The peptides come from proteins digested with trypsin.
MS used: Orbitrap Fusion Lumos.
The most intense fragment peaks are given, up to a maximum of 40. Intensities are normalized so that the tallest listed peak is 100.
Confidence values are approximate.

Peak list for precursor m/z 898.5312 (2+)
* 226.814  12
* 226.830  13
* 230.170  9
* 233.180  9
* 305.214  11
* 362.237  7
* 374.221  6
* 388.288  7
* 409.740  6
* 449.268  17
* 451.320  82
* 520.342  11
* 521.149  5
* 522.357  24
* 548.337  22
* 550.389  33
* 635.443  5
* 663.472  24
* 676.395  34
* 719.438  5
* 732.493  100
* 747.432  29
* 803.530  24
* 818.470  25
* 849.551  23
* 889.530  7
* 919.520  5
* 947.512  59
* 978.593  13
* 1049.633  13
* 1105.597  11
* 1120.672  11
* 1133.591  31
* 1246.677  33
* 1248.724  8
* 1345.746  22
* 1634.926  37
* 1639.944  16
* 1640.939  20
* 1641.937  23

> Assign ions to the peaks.
451.320 (y(1)); 550.389 (y(2)); 663.472 (y(3)); 849.551 (y(4)); 978.593 (y(5)); 1049.633 (y(6)); 1120.672 (y(7)); 1248.724 (y(8)); 362.237 (b(1)); 449.268 (b(2)); 548.337 (b(3)); 676.395 (b(4)); 747.432 (b(5)); 818.470 (b(6)); 947.512 (b(7)); 1133.591 (b(8)); 1246.677 (b(9)); 1345.746 (b(10)); 520.342 (a(3)); 719.438 (a(5)); 919.520 (a(7)); 1105.597 (a(8)); 889.530 (prec-H2O++); 305.214 (whole tag)

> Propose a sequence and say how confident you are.
  (+304.21)-GSVQAAEWLVK(+304.21): secure, 99%

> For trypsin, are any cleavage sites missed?
The peptide contains none.

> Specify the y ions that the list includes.
y1, y2, y3, y4, y5, y6, y7 and y8.

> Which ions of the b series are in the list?
b1, b2, b3, b4, b5, b6, b7, b8, b9 and b10.

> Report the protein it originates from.
4-hydroxy-tetrahydrodipicolinate reductase (dapB, Q6MRM8), residues 201 to 211.